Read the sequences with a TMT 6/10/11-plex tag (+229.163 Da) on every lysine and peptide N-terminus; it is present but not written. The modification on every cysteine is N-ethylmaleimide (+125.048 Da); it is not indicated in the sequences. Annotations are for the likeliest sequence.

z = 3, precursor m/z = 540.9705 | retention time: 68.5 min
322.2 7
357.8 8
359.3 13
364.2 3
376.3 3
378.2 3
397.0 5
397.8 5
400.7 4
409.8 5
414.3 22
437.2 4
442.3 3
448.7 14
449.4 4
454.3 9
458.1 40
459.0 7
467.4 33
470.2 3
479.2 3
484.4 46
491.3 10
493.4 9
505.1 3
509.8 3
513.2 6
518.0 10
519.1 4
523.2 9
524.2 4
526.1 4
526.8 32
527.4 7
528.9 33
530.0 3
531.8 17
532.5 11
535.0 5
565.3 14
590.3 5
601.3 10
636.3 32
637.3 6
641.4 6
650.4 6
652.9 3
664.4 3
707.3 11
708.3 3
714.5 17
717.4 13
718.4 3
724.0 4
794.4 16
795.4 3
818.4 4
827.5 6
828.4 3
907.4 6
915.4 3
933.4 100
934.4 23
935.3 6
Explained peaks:
y(2): 322.2
y(3): 437.2
y(4): 565.3
y(5): 636.3
y(6): 707.3
y(7): 794.4
y(8): 907.4
y(8)^2: 454.3
b(4): 601.3
b(5): 714.5
b(5)^2: 357.8
b(6): 827.5
b(6)^2: 414.3
b(7)^2: 458.1
b(8)^2: 493.4
b(9)^2: 528.9
b(7)-H2O^2: 448.7
b(8)-H2O^2: 484.4
y(5) M+1: 637.3
y(6) M+1: 708.3
y(7) M+1: 795.4
b(6) M+1: 828.4
Plausible peptides:
1. GSNLLLSAAQDFR [0.99]
PTMs: only the fixed ones; Chemical formula: C68[13C]4H118N19[15N]O22; Error: +3.9 ppm; From protein: Soluble calcium-activated nucleotidase 1 (Cant1, Q8VCF1); Residues: 318-330; Residues whose order the peaks leave open: G1-L4, F12-R13

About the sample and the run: The sample originates from Mus musculus. Protease for the digest: trypsin. Instrument: LTQ Orbitrap Velos (fragmentation by CID). Fragment tolerance: 0.5 m/z.